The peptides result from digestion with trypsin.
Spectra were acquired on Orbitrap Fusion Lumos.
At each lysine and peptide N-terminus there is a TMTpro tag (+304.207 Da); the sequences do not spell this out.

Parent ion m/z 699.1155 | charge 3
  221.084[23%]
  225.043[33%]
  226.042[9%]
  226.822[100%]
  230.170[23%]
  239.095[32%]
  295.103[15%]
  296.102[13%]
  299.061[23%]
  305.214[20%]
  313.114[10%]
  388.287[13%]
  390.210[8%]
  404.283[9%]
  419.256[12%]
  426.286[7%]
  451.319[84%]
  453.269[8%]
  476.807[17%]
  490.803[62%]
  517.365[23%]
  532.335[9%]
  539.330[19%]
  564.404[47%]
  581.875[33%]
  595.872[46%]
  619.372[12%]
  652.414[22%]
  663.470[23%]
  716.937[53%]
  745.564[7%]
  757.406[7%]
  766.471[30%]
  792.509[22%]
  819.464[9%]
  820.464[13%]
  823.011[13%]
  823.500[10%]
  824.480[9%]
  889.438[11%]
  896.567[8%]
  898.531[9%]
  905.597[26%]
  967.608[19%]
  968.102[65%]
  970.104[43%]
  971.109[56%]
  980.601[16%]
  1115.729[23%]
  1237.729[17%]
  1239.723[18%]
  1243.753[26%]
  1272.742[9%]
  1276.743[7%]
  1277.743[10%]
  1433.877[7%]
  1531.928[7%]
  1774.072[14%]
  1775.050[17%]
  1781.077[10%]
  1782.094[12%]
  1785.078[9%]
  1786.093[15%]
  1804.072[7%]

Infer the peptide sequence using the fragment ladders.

Neutral mass 2094.325 Da (precursor m/z 699.1155, 3+).

y-ion series, C-terminus onward, starting at 19.018 (water plus a proton):
y1 451.319: +432.301 = K(+304.21)
y2 564.404: +113.085 = L/I
y3 663.470: +99.066 = V
y4 792.509: +129.039 = E
y5 905.597: +113.088 = L/I
y7 1115.729: +210.132 = possibly L/I + P
Mass difference, last y ion to MH+: 979.60 = a gap of unknown composition

b series | from N-terminus | start H+ (1.007):
b1 419.256: +418.249 = N with the terminal +304.21
b3 980.601: +561.345 = possibly E + K(+304.21)
b(n) 1531.928: +551.327 = a gap of unknown composition
From the last b ion to the whole peptide (MH+, less water): 545.39 = possibly K(+304.21) + L/I

From these steps alone: N<gap 561.345><gap 210.132>LEVLK. Leu and Ile weigh the same, so both are written L.

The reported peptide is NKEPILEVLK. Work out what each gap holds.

The gap of 561.345 is K(tmtpro)E, calculated 561.345.
The gap of 210.132 is PI, calculated 210.137.
The peptide's calculated mass is 2094.323 Da.

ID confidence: near certain, 99%
Fragment ions:
- 305.214: cleaved tag
- 419.256: b1
- 426.286: b2 2+
- 451.319: y1
- 453.269: EPIL internal
- 490.803: b3 2+
- 539.330: b4 2+
- 564.404: y2
- 595.872: b5 2+
- 652.414: b6 2+
- 663.470: y3
- 716.937: b7 2+
- 766.471: b8 2+
- 792.509: y4
- 823.011: b9 2+
- 905.597: y5
- 980.601: b3
- 1115.729: y7
- 1531.928: b8